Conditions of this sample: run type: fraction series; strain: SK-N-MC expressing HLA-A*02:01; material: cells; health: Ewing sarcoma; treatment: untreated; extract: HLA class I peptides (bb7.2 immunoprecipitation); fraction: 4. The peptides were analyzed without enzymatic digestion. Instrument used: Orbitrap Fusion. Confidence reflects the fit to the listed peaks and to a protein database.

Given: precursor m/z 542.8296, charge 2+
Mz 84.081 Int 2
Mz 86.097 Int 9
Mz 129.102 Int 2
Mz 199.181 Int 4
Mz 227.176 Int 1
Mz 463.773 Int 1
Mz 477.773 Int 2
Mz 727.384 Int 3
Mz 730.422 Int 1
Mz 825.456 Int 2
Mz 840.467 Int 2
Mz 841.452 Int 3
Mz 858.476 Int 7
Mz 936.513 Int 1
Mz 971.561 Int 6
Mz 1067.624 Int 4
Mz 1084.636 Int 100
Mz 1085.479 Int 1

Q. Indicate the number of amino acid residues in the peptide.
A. The peptide has 9 residues.

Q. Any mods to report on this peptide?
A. No, nothing to report.

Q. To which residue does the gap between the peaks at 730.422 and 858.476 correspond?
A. For a gap of 128.054, the match is glutamine (Q), with residue mass 128.059.

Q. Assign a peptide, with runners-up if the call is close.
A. LLQERANKL - 90%; alternatively ILQERANKL - 10%

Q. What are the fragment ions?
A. imm(L/I) 86.097, y7 858.476, y8 971.561, a2 199.181, y7-NH3 841.452, b7 825.456, y8-NH3²⁺ 477.773, y7-H2O 840.467, imm(K-NH3) 84.081, y6 730.422, b2 227.176

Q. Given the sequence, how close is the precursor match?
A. The theoretical value, m/z 542.8273, yields a relative error of +4.2 ppm.

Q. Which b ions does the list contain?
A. b2 and b7.

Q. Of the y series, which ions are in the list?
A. y6, y7 and y8.